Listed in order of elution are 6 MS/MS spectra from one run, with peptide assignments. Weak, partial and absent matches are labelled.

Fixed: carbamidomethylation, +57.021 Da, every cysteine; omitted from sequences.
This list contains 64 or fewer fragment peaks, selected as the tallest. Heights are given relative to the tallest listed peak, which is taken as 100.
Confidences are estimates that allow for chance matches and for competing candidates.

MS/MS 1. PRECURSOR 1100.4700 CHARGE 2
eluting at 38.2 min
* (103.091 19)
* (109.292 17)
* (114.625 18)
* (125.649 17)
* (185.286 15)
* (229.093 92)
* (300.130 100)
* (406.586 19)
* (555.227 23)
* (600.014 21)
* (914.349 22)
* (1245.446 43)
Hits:
  NNALSYYKSEDETEYGCR picked at isotope +1 (confidence 90%)
Share of listed intensity explained: 69%; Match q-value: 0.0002; Source protein: Ceramide transfer protein (CERT1, Q9Y5P4); Neutral mass: 2198.925 Da (M+1 peak)
Matched peaks:
m/z 229.09: b2
m/z 300.13: b3
m/z 555.23: y4
m/z 914.35: y7
m/z 1245.45: y10

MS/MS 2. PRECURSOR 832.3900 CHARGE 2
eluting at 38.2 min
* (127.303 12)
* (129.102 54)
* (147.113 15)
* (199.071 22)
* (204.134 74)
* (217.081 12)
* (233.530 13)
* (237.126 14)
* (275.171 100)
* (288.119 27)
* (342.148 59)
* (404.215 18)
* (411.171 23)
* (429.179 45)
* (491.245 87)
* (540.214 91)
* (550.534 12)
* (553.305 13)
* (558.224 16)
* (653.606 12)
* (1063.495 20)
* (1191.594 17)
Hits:
  SPEKKATEDEGSEQK picked at isotope +1 (confidence 55%)
Neutral mass: 1662.765 Da (M+1 peak)
Matched peaks:
m/z 129.10: y1-H2O
m/z 147.11: y1
m/z 275.17: y2
m/z 404.22: y3
m/z 491.25: y4
m/z 553.31: b5-NH3

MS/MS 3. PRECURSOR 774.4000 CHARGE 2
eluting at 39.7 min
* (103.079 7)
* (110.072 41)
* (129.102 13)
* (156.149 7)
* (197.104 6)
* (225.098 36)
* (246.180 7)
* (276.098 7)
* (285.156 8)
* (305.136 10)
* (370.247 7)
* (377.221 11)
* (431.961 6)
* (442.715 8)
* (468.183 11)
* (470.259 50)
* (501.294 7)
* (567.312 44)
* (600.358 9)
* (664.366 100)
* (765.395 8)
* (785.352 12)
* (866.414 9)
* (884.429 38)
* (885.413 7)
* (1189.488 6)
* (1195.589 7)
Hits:
  HSQN[+0.9840]GFIVPPPPEK (confidence 85%)
Share of listed intensity explained: 78%; Source protein: Sorting nexin-1 (SNX1, Q13596); Neutral mass: 1546.785 Da
Matched peaks:
m/z 110.07: immonium H
m/z 129.10: y1-H2O
m/z 197.10: a2
m/z 225.10: b2
m/z 442.72: b8^2
m/z 468.18: b4
m/z 470.26: y4
m/z 567.31: y5
m/z 664.37: y6
m/z 765.40: p-H2O^2
m/z 785.35: b7
m/z 866.41: b8-H2O
m/z 884.43: b8

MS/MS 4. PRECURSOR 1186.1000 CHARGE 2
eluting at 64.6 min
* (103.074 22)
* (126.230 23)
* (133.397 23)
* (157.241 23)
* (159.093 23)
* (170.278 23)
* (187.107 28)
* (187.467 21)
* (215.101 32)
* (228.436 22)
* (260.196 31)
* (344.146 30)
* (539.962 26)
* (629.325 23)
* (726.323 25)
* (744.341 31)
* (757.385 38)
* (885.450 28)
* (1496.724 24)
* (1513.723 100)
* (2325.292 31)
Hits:
  DVELADTLPEGDREALWAELK picked at isotope +1 (confidence 90%)
Share of listed intensity explained: 45%; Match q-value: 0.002; Source protein: Trehalase (TREH, O43280); Neutral mass: 2370.185 Da (M+1 peak)
Matched peaks:
m/z 159.09: immonium W
m/z 187.11: a2
m/z 215.10: b2
m/z 260.20: y2
m/z 344.15: b3
m/z 629.33: y5-NH3
m/z 726.32: b7-H2O
m/z 744.34: b7
m/z 757.39: y13^2
m/z 1496.72: y13-NH3

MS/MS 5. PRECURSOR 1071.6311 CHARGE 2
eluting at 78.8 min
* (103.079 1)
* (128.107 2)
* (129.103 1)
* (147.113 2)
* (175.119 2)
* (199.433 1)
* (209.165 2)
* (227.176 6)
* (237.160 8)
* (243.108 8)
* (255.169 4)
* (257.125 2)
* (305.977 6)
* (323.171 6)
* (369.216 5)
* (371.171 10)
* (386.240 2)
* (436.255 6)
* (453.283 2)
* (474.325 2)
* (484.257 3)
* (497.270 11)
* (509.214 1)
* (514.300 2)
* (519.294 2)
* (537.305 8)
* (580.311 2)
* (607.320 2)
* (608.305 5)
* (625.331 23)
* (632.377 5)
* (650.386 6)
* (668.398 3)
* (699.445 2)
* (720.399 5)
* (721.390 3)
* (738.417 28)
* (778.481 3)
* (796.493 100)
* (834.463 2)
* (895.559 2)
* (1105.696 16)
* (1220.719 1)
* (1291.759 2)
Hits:
  [+42.0106]-LVNQQLLADPLVPPQLTIK (confidence 80%)
Neutral mass: 2141.248 Da
Matched peaks:
m/z 128.11: a1
m/z 129.10: y1-H2O
m/z 147.11: y1
m/z 227.18: a2
m/z 237.16: b2-H2O
m/z 243.11: NQ internal
m/z 255.17: b2
m/z 257.13: QQ internal
m/z 323.17: PPQ internal
m/z 369.22: b3
m/z 436.26: PPQL internal
m/z 474.33: y4
m/z 497.27: b4
m/z 537.31: PPQLT internal
m/z 607.32: b5-H2O
m/z 608.31: b5-NH3
m/z 625.33: b5
m/z 632.38: PLVPPQ internal
m/z 650.39: PPQLTI internal
m/z 699.45: y6
m/z 720.40: b6-H2O
m/z 721.39: b6-NH3
m/z 738.42: b6
m/z 778.48: y7-H2O
m/z 796.49: y7
m/z 834.46: b7-NH3
m/z 895.56: y8
m/z 1105.70: y10
m/z 1220.72: y11
m/z 1291.76: y12

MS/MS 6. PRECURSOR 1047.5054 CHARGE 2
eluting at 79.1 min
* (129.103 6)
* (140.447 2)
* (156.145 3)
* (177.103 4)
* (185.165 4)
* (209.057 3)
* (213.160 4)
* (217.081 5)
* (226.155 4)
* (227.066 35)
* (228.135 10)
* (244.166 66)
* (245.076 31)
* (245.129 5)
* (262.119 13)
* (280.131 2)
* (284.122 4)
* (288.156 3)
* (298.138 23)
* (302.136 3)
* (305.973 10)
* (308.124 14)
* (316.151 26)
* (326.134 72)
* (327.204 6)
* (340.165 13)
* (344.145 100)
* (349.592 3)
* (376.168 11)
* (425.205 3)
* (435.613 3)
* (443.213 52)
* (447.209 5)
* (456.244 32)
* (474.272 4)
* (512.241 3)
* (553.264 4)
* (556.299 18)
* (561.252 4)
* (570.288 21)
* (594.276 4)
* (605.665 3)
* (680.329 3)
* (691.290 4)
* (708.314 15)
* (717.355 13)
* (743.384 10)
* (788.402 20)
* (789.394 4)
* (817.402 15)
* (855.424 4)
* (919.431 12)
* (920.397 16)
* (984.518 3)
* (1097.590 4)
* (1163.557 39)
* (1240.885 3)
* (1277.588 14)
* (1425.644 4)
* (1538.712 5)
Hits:
  [+42.0106]-DSVVLNFNPFMAFNPDPK (confidence 90%)
Share of listed intensity explained: 81%; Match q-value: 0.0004; Source protein: Carnitine O-palmitoyltransferase 2, mitochondrial (CPT2, P23786); Neutral mass: 2092.996 Da
Matched peaks:
m/z 129.10: y1-H2O
m/z 185.17: VL-CO internal
m/z 213.16: VL internal
m/z 217.08: a2
m/z 226.16: y2-H2O
m/z 227.07: b2-H2O
m/z 228.14: LN internal
m/z 244.17: y2
m/z 245.08: b2
m/z 245.13: PF internal
m/z 262.12: NF internal
m/z 316.15: a3
m/z 326.13: b3-H2O
m/z 327.20: VLN internal
m/z 344.15: b3
m/z 376.17: PFM internal
m/z 425.21: b4-H2O
m/z 443.21: b4
m/z 447.21: PFMA internal
m/z 456.24: y4
m/z 474.27: VLNF internal
m/z 553.26: y5-NH3
m/z 556.30: b5
m/z 570.29: y5
m/z 594.28: PFMAF internal
m/z 708.31: PFMAFN internal
m/z 717.36: y6
m/z 788.40: y7
m/z 817.40: b7
m/z 919.43: y8
m/z 1163.56: y10
m/z 1277.59: y11
m/z 1538.71: y13

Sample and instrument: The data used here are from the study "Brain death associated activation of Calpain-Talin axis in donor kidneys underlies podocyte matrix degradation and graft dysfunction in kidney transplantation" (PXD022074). The analysed material came from Homo sapiens. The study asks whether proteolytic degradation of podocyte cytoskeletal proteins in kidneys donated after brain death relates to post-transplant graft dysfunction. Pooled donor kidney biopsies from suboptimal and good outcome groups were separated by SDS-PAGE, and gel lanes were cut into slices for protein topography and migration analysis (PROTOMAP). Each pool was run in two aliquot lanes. Digestion: trypsin. Instrument | Q Exactive HF.